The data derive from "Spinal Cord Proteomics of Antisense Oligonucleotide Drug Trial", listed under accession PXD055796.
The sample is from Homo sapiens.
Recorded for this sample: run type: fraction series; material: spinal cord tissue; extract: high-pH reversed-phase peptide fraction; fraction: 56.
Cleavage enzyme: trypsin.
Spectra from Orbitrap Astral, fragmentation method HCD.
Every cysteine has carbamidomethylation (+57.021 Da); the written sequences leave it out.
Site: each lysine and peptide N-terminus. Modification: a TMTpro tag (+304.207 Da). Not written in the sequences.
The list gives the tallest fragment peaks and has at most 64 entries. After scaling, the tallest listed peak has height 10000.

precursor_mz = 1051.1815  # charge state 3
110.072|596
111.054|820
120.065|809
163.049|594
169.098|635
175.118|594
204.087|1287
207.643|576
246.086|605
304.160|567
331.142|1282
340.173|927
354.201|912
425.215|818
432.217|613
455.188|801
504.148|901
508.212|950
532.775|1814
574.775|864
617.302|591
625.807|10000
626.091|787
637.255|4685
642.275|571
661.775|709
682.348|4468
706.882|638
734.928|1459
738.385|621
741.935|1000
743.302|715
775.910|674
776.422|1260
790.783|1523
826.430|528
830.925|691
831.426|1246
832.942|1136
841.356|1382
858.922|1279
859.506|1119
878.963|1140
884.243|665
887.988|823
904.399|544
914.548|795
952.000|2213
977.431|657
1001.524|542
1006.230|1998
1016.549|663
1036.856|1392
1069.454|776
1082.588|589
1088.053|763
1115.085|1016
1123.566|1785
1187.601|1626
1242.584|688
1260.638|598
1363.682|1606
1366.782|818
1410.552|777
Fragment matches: 120.065 y1+, 977.431 y9+, 354.201 b3++, 532.775 b6++, 625.807 b8++, 1363.682 b9+, 682.348 b9++, 831.426 b12++, 952.000 b14++, 1088.053 b18++, 1123.566 b19++, 1187.601 b20++, 617.302 b8-NH3++, 878.963 b13-H2O++, 331.142 int(AQM), 110.072 immonium H
Best hit: HHQEEVGELLGQIQGSGAAQAQMQAET (probable)
PTMs: only the fixed ones
Elemental formula: C125[13C]7H212N38[15N]2O47S
Precursor error: -3.1 ppm
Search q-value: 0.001